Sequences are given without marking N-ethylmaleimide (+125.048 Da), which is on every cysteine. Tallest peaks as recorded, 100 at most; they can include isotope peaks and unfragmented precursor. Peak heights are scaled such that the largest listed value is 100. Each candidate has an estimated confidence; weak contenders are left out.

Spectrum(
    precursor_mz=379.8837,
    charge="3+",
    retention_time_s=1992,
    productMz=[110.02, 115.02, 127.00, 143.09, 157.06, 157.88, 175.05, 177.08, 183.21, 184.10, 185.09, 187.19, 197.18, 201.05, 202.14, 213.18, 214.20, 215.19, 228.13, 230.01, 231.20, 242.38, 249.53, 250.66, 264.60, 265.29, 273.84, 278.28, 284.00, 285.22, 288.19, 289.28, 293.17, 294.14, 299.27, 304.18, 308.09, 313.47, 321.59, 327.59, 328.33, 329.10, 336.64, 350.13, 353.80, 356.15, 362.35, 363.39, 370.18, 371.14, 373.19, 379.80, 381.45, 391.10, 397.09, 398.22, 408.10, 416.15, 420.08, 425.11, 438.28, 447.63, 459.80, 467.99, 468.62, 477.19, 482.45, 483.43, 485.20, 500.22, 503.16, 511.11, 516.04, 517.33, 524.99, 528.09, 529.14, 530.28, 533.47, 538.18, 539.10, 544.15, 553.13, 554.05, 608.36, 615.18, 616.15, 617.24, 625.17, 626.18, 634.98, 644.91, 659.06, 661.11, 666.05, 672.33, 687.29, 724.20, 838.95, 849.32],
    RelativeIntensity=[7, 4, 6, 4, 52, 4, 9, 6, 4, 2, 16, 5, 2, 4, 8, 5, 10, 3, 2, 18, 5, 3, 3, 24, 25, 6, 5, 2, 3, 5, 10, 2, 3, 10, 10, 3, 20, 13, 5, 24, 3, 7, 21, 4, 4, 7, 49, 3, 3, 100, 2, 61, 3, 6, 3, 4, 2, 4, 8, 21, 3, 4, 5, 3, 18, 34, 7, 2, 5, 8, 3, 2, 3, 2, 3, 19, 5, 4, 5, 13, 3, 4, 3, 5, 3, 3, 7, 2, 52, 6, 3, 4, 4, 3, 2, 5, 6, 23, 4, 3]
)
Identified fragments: imm. H = 110.02, a2 = 157.06, y1 = 175.05, b2 = 185.09, y2 = 288.19, b3 = 299.27, y5²⁺ = 313.47, y6²⁺ = 362.35, y7²⁺ = 420.08, y3 = 425.11, y8²⁺ = 477.19, y4 = 538.18, y4+i = 539.10, y5 = 625.17, y5+i = 626.18, y6 = 724.20
Peptide call: ALNDVSIHLR
Probability correct: 0.99
Not ruled out: -
Error: -0.8 ppm
Matched intensity: 34%
Observed mass: 1136.629 Da
Order not shown by the fragments: A1-L2

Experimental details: The protein sample was treated with trypsin for digestion. How were the spectra acquired? On Orbitrap Fusion Lumos, using HCD. Low-resolution MS/MS; allow 0.5 m/z on fragment masses.